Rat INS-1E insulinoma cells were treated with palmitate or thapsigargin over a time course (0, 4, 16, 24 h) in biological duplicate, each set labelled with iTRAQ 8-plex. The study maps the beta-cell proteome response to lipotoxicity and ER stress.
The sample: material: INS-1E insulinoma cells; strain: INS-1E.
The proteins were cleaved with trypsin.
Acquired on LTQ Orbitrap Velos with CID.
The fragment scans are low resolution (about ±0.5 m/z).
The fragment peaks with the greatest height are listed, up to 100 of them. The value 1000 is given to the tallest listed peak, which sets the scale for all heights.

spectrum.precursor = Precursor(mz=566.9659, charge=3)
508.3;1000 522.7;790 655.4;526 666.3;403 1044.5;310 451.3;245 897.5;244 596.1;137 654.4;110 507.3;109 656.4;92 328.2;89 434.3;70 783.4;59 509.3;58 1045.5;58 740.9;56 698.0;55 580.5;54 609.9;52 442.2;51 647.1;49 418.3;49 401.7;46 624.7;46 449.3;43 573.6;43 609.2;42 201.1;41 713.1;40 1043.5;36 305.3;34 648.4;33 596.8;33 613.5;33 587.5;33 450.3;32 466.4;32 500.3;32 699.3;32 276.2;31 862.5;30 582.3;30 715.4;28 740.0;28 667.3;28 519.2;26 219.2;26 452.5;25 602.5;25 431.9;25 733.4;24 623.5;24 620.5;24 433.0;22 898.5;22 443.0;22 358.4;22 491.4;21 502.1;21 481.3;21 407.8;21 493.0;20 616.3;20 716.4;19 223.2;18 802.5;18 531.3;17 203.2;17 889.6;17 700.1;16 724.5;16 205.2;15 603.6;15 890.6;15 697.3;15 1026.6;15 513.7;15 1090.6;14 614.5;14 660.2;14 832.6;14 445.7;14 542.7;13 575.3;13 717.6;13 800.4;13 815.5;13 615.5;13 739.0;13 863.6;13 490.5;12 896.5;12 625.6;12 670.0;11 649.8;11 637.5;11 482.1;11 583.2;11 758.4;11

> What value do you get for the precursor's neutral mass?
The neutral mass is 1697.876 Da, from (m/z − 1.00728) × 3.

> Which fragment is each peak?
y3^2: 328.2
y4^2: 401.7
y1: 451.3
y1 isotope: 452.5
y2: 508.3
y2 isotope: 509.3
b6^2: 522.7
b7^2 or y7-18^2: 596.1
b3: 654.4
y3: 655.4
y3 isotope: 656.4
b4: 783.4
b5: 897.5
b5 isotope: 898.5
b6: 1044.5

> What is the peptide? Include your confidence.
[iTRAQ8plex]-EGYENFFGK[iTRAQ8plex] - confident

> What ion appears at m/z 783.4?
The ion at m/z 783.4 is b4, corresponding to the first 4 residues (EGYE), charge 1+.

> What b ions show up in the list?
b3, b4, b5 and b6.

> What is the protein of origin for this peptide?
5'-nucleotidase (Nt5c3a, A6K120, Rattus norvegicus), residues 178 to 186.